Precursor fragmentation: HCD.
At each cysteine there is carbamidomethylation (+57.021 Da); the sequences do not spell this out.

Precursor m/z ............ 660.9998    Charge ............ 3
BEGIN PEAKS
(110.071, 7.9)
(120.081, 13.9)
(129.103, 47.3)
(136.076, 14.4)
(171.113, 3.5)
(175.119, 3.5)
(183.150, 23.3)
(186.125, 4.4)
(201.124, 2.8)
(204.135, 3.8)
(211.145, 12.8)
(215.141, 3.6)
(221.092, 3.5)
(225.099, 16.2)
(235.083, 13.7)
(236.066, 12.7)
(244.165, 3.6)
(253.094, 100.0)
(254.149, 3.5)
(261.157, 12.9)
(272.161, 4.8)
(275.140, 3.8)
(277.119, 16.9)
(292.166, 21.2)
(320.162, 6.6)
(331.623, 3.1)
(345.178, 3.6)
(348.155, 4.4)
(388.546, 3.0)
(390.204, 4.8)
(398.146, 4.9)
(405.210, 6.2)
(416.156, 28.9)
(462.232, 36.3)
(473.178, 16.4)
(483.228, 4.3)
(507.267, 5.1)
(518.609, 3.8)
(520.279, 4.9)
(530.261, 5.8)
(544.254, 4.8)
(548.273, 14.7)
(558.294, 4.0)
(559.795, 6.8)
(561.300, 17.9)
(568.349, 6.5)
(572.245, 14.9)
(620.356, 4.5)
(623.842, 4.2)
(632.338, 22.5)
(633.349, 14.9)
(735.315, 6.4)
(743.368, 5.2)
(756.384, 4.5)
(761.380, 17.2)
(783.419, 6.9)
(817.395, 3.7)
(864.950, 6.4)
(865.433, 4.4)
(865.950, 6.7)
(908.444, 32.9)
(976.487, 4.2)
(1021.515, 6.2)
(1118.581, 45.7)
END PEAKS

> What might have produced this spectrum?
DHYGVYKPLFEAVGGSGGK
How sure: confident

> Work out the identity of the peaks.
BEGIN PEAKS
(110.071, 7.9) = Imm-H
(120.081, 13.9) = Imm-F
(129.103, 47.3) = y1-H2O
(136.076, 14.4) = Imm-Y
(171.113, 3.5) = int AV
(175.119, 3.5) = ?
(183.150, 23.3) = int PL-CO
(186.125, 4.4) = y2-H2O
(201.124, 2.8) = ?
(204.135, 3.8) = y2
(211.145, 12.8) = int PL
(215.141, 3.6) = ?
(221.092, 3.5) = int YG
(225.099, 16.2) = a2
(235.083, 13.7) = b2-H2O
(236.066, 12.7) = ?
(244.165, 3.6) = ?
(253.094, 100.0) = b2
(254.149, 3.5) = ?
(261.157, 12.9) = y3
(272.161, 4.8) = ?
(275.140, 3.8) = ?
(277.119, 16.9) = int FE
(292.166, 21.2) = int YK
(320.162, 6.6) = int YGV
(331.623, 3.1) = ?
(345.178, 3.6) = ?
(348.155, 4.4) = int FEA
(388.546, 3.0) = ?
(390.204, 4.8) = int LFE
(398.146, 4.9) = b3-H2O
(405.210, 6.2) = y5
(416.156, 28.9) = b3
(462.232, 36.3) = y6
(473.178, 16.4) = b4
(483.228, 4.3) = ?
(507.267, 5.1) = ?
(518.609, 3.8) = ?
(520.279, 4.9) = ?
(530.261, 5.8) = ?
(544.254, 4.8) = a5
(548.273, 14.7) = ?
(558.294, 4.0) = int PLFEA
(559.795, 6.8) = y12++
(561.300, 17.9) = y7
(568.349, 6.5) = ?
(572.245, 14.9) = b5
(620.356, 4.5) = ?
(623.842, 4.2) = y13++
(632.338, 22.5) = y8
(633.349, 14.9) = ?
(735.315, 6.4) = b6
(743.368, 5.2) = y9-H2O
(756.384, 4.5) = ?
(761.380, 17.2) = y9
(783.419, 6.9) = y16++
(817.395, 3.7) = b15++
(864.950, 6.4) = y17++
(865.433, 4.4) = ?
(865.950, 6.7) = ?
(908.444, 32.9) = y10
(976.487, 4.2) = ?
(1021.515, 6.2) = y11
(1118.581, 45.7) = y12
END PEAKS